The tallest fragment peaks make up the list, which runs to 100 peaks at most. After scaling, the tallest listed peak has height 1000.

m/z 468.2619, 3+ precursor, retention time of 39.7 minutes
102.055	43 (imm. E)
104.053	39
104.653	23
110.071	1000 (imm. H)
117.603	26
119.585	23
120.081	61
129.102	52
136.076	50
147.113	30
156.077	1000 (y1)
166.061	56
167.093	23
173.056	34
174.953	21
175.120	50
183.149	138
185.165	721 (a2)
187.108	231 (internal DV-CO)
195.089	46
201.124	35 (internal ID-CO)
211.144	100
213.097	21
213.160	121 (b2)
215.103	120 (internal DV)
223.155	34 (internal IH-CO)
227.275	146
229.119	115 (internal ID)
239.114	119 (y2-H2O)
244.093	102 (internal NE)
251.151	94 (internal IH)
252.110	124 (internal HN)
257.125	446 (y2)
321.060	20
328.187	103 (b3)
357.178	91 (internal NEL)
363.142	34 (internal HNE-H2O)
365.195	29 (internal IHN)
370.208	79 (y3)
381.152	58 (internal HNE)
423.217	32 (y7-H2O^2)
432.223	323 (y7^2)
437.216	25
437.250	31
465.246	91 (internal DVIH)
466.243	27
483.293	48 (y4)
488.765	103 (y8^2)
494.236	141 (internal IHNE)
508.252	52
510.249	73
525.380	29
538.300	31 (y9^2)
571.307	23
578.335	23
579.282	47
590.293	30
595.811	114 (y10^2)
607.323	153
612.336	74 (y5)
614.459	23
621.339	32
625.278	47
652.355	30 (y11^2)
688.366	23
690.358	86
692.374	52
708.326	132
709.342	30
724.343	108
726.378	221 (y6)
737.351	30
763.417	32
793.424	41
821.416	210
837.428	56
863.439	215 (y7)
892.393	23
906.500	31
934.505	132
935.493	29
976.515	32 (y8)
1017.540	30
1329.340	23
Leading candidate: VIDVIHNELITH, 0.99
Modified residues: none; Mass error: +1.6 ppm; Backbone bonds with an ion: 11 of 11; Neutral mass: 1401.764 Da; Specificity: one end was not made by the enzyme; Residues the ladder does not order: none

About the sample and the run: The peptides result from digestion with trypsin. Which fragmentation method? HCD.